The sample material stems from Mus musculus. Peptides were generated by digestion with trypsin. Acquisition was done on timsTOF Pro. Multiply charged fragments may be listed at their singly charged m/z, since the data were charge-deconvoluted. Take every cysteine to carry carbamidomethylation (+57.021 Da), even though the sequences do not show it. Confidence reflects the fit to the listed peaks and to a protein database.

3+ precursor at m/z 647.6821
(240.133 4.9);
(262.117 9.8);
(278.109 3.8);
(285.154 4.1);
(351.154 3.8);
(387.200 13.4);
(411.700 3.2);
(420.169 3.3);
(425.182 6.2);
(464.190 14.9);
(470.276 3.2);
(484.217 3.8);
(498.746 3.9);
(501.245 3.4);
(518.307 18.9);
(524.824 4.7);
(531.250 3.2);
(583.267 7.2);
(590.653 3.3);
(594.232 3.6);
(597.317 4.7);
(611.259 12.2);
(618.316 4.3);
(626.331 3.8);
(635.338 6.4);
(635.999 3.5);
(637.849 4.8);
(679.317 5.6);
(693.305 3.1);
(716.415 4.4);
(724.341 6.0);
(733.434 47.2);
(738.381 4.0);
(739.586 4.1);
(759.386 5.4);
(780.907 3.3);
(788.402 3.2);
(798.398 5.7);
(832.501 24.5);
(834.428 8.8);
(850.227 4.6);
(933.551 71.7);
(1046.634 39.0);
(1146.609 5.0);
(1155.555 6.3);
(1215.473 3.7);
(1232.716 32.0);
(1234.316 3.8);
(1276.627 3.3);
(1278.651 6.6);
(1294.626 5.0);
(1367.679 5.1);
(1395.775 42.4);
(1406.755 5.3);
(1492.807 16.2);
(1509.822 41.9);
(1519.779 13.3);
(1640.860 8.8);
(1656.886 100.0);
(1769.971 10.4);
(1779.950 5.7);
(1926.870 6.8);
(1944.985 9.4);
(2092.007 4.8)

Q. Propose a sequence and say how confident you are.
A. GNIFNYWITVSKPVFR, very high, 99%

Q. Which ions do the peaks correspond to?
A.
| m/z | ion |
|---|---|
| 518.307 | y4 |
| 733.434 | y6 |
| 832.501 | y7 |
| 933.551 | y8 |
| 1046.634 | y9 |
| 1232.716 | y10 |
| 1395.775 | y11 |
| 1509.822 | y12 |
| 1656.886 | y13 |
| 1769.971 | y14 |
| 285.154 | b3 |
| 262.117 | internal FN |
| 425.182 | internal FNY |
| 464.190 | internal NYW |
| 611.259 | internal FNYW |